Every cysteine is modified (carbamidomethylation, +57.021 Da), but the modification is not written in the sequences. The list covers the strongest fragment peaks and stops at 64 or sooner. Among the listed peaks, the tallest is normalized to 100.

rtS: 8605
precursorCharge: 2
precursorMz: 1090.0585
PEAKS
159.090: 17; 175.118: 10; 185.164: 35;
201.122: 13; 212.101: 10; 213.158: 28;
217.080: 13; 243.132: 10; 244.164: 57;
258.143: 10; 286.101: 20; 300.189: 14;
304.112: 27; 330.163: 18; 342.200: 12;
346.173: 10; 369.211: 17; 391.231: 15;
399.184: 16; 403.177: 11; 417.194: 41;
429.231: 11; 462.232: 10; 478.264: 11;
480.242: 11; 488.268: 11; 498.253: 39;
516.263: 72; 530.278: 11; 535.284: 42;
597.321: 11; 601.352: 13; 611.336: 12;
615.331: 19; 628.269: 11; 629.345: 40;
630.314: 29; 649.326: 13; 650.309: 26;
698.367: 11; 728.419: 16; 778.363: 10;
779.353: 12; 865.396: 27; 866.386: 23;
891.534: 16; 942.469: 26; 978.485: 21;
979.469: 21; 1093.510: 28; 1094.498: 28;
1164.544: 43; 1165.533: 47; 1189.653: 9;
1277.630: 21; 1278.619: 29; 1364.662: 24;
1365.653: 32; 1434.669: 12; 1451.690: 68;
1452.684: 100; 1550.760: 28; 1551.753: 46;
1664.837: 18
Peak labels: 244.164 y(2); 391.231 y(3); 478.264 y(4); 535.284 y(5); 649.326 y(6); 778.363 y(7); 865.396 y(8); 978.485 y(9); 1093.510 y(10); 1164.544 y(11); 1277.630 y(12); 1364.662 y(13); 1451.690 y(14); 1550.760 y(15); 213.158 b(2); 300.189 b(3); 516.263 b(5); 629.345 b(6); 728.419 b(7); 630.314 y(12)-H2O++; 1434.669 y(14)-NH3; 369.211 b(4)-H2O; 498.253 b(5)-H2O; 611.336 b(6)-H2O; 185.164 a(2); 488.268 a(5); 601.352 a(6); 201.122 internal-IS; 217.080 internal-SE; 243.132 internal-EL; 286.101 internal-SSE-H2O; 304.112 internal-SSE; 330.163 internal-SEL; 342.200 internal-ELV; 417.194 internal-ISSE; 429.231 internal-SELV; 1452.684 y(14) 13C; 1551.753 y(15) 13C
Candidates, best first:
  VISSELVSSLADLSENGSFPK - confident, 99%
Modified residues: none; Elemental formula: C95H155N23O35; Mass error: -1.4 ppm; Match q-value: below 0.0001; Protein: Plakophilin 1 (PKP1, A0A671YI06); Location: 659-679; Observed mass: 2178.102 Da; Stretches of unproven order: V1-I2, S4-E5, P20-K21

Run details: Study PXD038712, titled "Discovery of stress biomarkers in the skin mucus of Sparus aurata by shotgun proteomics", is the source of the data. Sampled organism(s): Sparus aurata. Sample conditions: material: skin mucus; treatment: hypoxia. The enzyme used for digestion was trypsin. The instrument was Q Exactive.